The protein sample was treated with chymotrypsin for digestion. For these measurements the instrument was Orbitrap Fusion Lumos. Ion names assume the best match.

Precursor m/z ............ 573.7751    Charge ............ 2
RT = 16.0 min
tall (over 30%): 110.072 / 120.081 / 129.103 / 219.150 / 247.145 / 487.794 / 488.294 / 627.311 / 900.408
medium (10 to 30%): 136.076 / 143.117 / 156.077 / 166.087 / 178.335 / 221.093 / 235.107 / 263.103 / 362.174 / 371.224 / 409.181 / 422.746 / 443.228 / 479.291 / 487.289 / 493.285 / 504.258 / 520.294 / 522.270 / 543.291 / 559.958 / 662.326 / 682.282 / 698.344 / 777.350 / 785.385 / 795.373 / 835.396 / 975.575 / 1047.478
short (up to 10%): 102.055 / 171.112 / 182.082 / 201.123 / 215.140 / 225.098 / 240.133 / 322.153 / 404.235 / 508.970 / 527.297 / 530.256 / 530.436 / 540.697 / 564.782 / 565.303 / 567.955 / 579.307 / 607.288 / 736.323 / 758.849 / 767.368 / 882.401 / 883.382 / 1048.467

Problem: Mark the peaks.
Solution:
  443.23 y4+
  530.26 y5+
  627.31 y6+
  698.34 y7+
  785.39 y8+
  900.41 y9+
  1047.48 y10+
  247.15 b2+
  362.17 b3+
  201.12 y2-H2O+
  767.37 y8-H2O+
  882.40 y9-H2O+
  219.15 a2+
  225.10 internal SH
  235.11 internal FD-CO
  263.10 internal FD
  322.15 internal PSH
  409.18 internal PSHS
  522.27 internal PSHSI
  110.07 immonium H
  120.08 immonium F

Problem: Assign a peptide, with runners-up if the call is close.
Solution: {"VFDSAPSHSIS": "99%"}

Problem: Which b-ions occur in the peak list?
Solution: b2 and b3.